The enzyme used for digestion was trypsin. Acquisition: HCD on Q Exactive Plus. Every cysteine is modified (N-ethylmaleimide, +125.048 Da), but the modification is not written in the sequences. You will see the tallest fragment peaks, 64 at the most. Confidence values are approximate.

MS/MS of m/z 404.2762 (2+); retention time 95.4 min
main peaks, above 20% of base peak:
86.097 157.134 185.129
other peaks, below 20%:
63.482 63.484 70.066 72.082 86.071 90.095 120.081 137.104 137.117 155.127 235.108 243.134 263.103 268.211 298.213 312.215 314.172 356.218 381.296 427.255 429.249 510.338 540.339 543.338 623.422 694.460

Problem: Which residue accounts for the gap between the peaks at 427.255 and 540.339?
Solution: The spacing of 113.084 matches leucine or isoleucine (L/I), whose residue mass is 113.084.

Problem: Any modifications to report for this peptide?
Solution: Affirmative: a heavy SILAC label on K7.

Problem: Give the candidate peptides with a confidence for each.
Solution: LALELLK(+8) (99%)

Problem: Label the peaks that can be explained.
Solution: {"155.127": "y1", "268.211": "y2", "381.296": "y3", "510.338": "y4", "623.422": "y5", "312.215": "y5^2+", "694.460": "y6", "185.129": "b2", "298.213": "b3", "427.255": "b4", "540.339": "b5", "137.117": "y1-18", "157.134": "a2", "243.134": "int LE", "314.172": "int ALE", "356.218": "int LEL", "86.097": "immonium L/I"}

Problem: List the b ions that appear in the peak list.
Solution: b2, b3, b4 and b5.

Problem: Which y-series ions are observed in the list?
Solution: y1, y2, y3, y4, y5 and y6.